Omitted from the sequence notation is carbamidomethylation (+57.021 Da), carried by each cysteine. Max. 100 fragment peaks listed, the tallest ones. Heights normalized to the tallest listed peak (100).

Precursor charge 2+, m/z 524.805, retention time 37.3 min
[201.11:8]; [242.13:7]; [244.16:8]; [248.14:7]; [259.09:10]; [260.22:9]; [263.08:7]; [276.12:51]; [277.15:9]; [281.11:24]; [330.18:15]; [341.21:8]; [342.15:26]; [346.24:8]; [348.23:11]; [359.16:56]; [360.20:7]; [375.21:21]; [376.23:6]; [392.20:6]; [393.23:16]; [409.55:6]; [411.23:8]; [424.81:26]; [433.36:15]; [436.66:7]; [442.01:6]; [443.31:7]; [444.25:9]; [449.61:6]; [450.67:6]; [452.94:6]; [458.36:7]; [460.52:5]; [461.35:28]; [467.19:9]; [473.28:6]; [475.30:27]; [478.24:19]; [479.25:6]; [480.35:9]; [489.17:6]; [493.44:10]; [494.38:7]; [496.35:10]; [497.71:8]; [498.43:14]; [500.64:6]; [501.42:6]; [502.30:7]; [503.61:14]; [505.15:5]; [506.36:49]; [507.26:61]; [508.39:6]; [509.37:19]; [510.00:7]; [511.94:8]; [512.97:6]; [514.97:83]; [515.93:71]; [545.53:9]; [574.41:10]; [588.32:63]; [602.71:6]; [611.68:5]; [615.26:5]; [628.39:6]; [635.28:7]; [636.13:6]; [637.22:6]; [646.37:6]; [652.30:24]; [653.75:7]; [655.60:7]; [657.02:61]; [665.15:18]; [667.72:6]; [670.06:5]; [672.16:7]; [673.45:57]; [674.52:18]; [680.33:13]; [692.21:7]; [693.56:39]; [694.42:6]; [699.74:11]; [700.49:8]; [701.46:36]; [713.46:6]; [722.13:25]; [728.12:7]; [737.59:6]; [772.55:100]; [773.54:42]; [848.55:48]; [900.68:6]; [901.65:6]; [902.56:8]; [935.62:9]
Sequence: LSFIIEQAK (0.99)
Modified residues: none
Formula: C49H81N11O14
Calculated mass: 1047.5964 Da
Explained intensity: 19%
Backbone bonds with an ion: 7 of 8
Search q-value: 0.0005
Protein: Thiazole synthase (thiG, O31618)
Observed mass: 1047.595 Da
Stretches of unproven order: Q7-A8
Assignments:
ion	m/z
b2	201.11
b3-H2O	330.18
y3	346.24
b3	348.23
y7^2	424.81
a4	433.36
b4-H2O	443.31
b4	461.35
y4	475.30
b5	574.41
y5	588.32
y6	701.46
y7	848.55
b8	902.56
y8	935.62

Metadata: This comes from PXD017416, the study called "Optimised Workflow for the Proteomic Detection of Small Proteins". The sample was taken from Bacillus subtilis subsp. subtilis str. 168. Conditions of this sample: strain: 168 trp+; material: cells (intracellular proteins); extract: Lys-C digest; method: LTQ Orbitrap Elite, CID. Fragmented using CID. Fragment m/z values are accurate only to about 0.5.